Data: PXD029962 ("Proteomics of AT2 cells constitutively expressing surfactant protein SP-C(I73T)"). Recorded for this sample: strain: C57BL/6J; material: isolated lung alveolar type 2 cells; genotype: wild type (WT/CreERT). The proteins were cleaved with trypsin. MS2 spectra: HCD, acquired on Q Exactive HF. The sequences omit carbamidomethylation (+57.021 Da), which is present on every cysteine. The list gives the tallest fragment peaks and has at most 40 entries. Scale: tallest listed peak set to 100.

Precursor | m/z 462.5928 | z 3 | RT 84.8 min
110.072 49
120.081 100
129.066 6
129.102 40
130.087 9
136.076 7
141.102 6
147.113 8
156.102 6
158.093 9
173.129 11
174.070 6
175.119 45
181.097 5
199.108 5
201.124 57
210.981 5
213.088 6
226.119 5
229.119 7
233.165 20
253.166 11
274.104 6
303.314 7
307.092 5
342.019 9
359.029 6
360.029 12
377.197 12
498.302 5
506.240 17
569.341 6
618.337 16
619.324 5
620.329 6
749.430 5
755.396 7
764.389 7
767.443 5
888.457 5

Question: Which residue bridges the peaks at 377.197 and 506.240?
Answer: The match is glutamate (E): gap 129.043, residue mass 129.043.

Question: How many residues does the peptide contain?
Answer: It contains 12 residues.

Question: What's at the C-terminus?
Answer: Arginine (R).

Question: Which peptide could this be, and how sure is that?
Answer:
1) DILRAPTLEAMR [very strong]

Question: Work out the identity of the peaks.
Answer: [(158.093, "y1-17"), (175.119, "y1"), (201.124, "a2"), (229.119, "b2"), (377.197, "y3"), (498.302, "b4"), (506.240, "y4"), (569.341, "b5"), (619.324, "y5"), (749.430, "b7-18"), (767.443, "b7"), (888.457, "y8")]